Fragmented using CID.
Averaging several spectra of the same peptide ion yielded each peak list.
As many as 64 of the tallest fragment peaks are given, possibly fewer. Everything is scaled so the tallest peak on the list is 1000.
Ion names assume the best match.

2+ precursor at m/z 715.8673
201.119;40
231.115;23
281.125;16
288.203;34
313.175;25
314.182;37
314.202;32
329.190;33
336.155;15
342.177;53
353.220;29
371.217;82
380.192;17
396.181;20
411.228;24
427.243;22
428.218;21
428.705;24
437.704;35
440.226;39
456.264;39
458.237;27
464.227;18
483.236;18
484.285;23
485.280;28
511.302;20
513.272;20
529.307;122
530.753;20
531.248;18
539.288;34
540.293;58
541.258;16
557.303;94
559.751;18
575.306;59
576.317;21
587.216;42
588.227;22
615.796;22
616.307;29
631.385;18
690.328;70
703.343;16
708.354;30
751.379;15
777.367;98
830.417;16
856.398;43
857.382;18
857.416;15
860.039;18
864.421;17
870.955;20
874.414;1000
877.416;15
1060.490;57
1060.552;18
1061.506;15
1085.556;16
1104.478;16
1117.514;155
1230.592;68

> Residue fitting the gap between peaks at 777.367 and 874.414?
The spacing of 97.047 matches proline (P), whose residue mass is 97.053.

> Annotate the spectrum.
288.20 y2 +LR
575.31 y5 +TAD
690.33 y6 +D
777.37 y7 +S
874.41 y8 +P
437.70 y8++
1060.49 y9 +W
530.75 y9++
1117.51 y10 +G
1230.59 y11 +L
615.80 y11++
201.12 b2 +TV
314.20 b3 +L
371.22 b4 +G
557.30 b5 +W
856.40 b8 +PSD
456.26 y4-H2O
380.19 y7-H2O++
857.42 y8-NH3
428.71 y8-H2O++
353.22 b4-H2O
539.29 b5-H2O
529.31 a5
587.22 internal-PSDTAD
531.25 y9++ iso1
576.32 y5 iso1
588.23 internal-PSDTAD iso1
616.31 y11++ iso1
1061.51 y9 iso1

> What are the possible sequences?
#1 TVLGWPSDTADLR - 0.99